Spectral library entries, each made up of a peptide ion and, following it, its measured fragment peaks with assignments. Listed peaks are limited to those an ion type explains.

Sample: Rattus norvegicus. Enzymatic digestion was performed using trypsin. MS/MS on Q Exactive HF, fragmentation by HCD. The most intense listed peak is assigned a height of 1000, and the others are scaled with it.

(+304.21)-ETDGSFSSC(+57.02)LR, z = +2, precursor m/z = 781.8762
120.081(219) = imm F
158.092(150) = y1-NH3
175.119(654) = y1
246.127(103) = int. C(+57.02)L-CO
248.070(47) = int. SC(+57.02)
271.176(79) = y2-NH3
274.121(37) = int. C(+57.02)L
288.203(109) = y2
305.214(221) = cleaved tag
335.102(38) = int. SSC(+57.02)
406.262(57) = a1
431.207(79) = y3-NH3
434.257(180) = b1
448.233(38) = y3
518.239(50) = y4-NH3
535.266(67) = y4
622.298(69) = y5
650.331(173) = b3
707.353(54) = b4
766.388(42) = a5
769.365(54) = y6
776.374(103) = b5-H2O
794.385(146) = b5
895.408(94) = y8-H2O
896.394(52) = y8-NH3
913.419(1000) = y8
941.451(63) = b6
1011.418(46) = y9-NH3
1028.443(44) = y9
1097.504(41) = b8-H2O
1129.495(139) = y10
Conf.: very strong

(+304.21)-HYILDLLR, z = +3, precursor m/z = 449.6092
136.076(1000) = imm Y
157.109(12) = y1-H2O
158.093(70) = y1-NH3
175.119(241) = y1
199.181(71) = int. IL-CO
201.124(48) = int. LD-CO
221.641(181) = b1²⁺
227.176(51) = int. IL
229.118(85) = int. LD
249.160(74) = int. YI-CO
271.177(92) = y2-NH3
277.155(17) = int. YI
288.203(40) = y2
303.172(52) = b2²⁺
305.215(178) = cleaved tag
342.203(126) = int. ILD
384.260(33) = y3-NH3
401.287(292) = y3
414.279(280) = a1
442.274(726) = b1
455.287(13) = int. ILDL
499.288(27) = y4-NH3
516.315(115) = y4
577.342(64) = a2
605.337(96) = b2
612.372(17) = y5-NH3
629.399(238) = y5
742.483(98) = y6
905.546(39) = y7
Conf.: very strong

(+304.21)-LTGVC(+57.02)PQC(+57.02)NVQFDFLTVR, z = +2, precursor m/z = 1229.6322
120.081(162) = imm F
175.119(406) = y1
226.119(137) = int. PQ
257.161(77) = y2-NH3
261.159(59) = int. FL
274.187(106) = y2
305.214(616) = cleaved tag
358.209(88) = y3-NH3
362.208(101) = int. FLT
374.150(85) = int. C(+57.02)NV
375.236(83) = y3
386.148(67) = int. C(+57.02)PQ
390.304(509) = a1
418.299(715) = b1
488.320(67) = y4
500.192(141) = int. PQC(+57.02)N
519.346(327) = b2
558.356(106) = b3-H2O
576.367(477) = b3
599.260(115) = int. PQC(+57.02)NV
635.388(1000) = y5
647.441(255) = a4
675.436(258) = b4
750.415(89) = y6
807.471(125) = a5
835.468(273) = b5
897.481(65) = y7
1623.794(60) = y13
1624.794(65) = y13+i
1953.912(64) = b14-NH3
Conf.: very strong

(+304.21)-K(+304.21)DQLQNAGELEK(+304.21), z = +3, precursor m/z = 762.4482
305.214(518) = cleaved tag
369.262(87) = b1²⁺
426.775(356) = b2²⁺
451.319(1000) = y1
490.805(188) = b3²⁺
547.346(147) = b4²⁺
562.352(77) = y2-H2O
580.362(266) = y2
611.375(161) = b5²⁺
668.397(156) = b6²⁺
693.447(203) = y3
703.915(78) = b7²⁺
822.488(78) = y4
852.544(89) = b2
879.509(159) = y5
950.548(99) = y6
980.602(87) = b3
Conf.: very strong

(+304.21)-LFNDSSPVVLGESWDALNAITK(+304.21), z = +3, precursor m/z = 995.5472
120.081(238) = imm F
159.092(346) = imm W
169.134(331) = int. PV-CO
171.113(84) = int. LG
187.072(81) = int. GE
197.129(323) = int. PV
228.134(106) = int. LN
274.104(74) = int. GES
274.119(89) = int. SW
296.197(152) = int. PVV
299.171(137) = int. ALN
305.214(425) = cleaved tag
389.145(129) = int. SWD
390.304(177) = a1
418.298(671) = b1
451.320(1000) = y1
552.368(954) = y2
565.367(266) = b2
665.452(365) = y3
679.409(105) = b3
736.489(223) = y4
794.437(288) = b4
850.532(210) = y5
881.469(218) = b5
940.505(96) = a6
950.491(431) = b6-H2O
968.501(612) = b6
1164.623(283) = b8
1263.691(115) = b9
Conf.: very strong